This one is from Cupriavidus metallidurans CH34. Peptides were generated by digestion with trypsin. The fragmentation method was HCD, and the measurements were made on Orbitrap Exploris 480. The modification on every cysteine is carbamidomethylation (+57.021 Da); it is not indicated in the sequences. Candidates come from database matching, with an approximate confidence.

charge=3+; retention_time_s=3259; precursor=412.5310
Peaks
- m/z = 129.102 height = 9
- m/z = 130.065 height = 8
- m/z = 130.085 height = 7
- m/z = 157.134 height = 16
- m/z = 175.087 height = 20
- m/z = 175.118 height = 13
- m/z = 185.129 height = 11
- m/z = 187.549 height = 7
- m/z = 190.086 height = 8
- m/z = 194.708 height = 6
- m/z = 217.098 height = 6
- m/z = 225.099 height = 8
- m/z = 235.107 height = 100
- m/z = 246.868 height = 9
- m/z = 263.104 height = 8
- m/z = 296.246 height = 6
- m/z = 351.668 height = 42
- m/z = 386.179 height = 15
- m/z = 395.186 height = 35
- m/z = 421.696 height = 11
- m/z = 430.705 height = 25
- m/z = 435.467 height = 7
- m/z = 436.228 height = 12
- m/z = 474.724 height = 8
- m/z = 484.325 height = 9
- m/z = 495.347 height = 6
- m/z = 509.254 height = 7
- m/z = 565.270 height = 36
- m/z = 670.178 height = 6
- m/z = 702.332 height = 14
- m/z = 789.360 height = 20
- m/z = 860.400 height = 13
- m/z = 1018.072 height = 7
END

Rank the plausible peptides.
* DFLASHENFR [99%]

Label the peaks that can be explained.
a2 at 235.107, y5(2+) at 351.668, y4 at 565.270, y6(2+) at 395.186, y7(2+) at 430.705, y6 at 789.360, internal LA-CO at 157.134, y6-H2O(2+) at 386.179, y5 at 702.332, y7 at 860.400, y1 at 175.118, y3 at 436.228, y7-H2O(2+) at 421.696, internal LA at 185.129, internal SH at 225.099, b2 at 263.104

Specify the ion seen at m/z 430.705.
The peak at m/z 430.705 belongs to y7(2+), i.e. the last 7 residues (ASHENFR), charge 2+.

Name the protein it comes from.
tRNA and rRNA cytosine-C5-methylase (sun1, Q1LJC6), residues 411 to 420.

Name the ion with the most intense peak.
mz=235.107; ion=a2; description=the first 2 residues (DF), charge 1+, minus CO

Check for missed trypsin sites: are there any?
It has none.